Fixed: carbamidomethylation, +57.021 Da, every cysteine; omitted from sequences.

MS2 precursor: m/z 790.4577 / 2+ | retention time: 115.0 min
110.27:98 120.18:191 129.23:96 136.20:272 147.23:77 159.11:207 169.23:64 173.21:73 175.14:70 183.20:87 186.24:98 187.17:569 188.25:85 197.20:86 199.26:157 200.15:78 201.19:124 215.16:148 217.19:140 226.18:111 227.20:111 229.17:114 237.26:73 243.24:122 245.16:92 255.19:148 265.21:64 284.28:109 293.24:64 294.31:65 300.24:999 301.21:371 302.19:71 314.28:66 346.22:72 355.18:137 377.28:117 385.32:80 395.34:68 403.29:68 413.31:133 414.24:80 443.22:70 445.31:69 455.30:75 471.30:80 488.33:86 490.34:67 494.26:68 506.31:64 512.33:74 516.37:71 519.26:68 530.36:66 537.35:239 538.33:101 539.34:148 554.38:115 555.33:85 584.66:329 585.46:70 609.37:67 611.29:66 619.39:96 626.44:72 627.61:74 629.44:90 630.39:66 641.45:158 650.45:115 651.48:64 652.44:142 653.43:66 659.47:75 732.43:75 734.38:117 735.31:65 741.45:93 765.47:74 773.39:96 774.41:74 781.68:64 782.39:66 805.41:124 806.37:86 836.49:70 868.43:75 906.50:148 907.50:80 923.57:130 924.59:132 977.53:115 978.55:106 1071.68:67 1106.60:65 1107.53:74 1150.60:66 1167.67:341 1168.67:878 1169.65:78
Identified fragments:
y1+ +K: 147.23
y5+: 539.34
y6+ +L: 652.44
y7+ +I: 765.47
y8+ +A: 836.49
y9+ +S: 923.57
y11+ +PF: 1167.67
y11++: 584.66
b2+ +SV: 187.17
b3+ +L: 300.24
b4+ +L: 413.31
y1-H2O+: 129.23
y3-H2O+: 377.28
y9-NH3+: 906.50
y11-NH3+: 1150.60
b2-H2O+: 169.23
a2+: 159.11
a4+: 385.32
a6+: 629.44
p-H2O++: 781.68
immonium F: 120.18
y6+ M+1: 653.43
y9-NH3+ M+1: 907.50
Sequence: SVLLPFSAILGSFTK
Posterior probability: 99%
Other contenders: none close
Modifications: none
Calculated mass: 1578.9021 Da
Explained intensity: 34%
Bonds covered: 9 of 14
From protein: Uncharacterized protein (SPN3US_0087, G5DEI0)
Organism: Salmonella phage
Precursor neutral mass: 1578.901 Da
Order not fixed by the main ion series: S1-V2, P5-F6, G11-T14

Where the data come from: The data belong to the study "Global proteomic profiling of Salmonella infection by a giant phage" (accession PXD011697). Source organism: Salmonella phage SPN3US. Sample details: material: cells; medium: M9CA medium with glucose. Protease used: trypsin. Measurements were performed with Orbitrap Fusion Lumos as the instrument. Fragment m/z values are accurate only to about 0.5.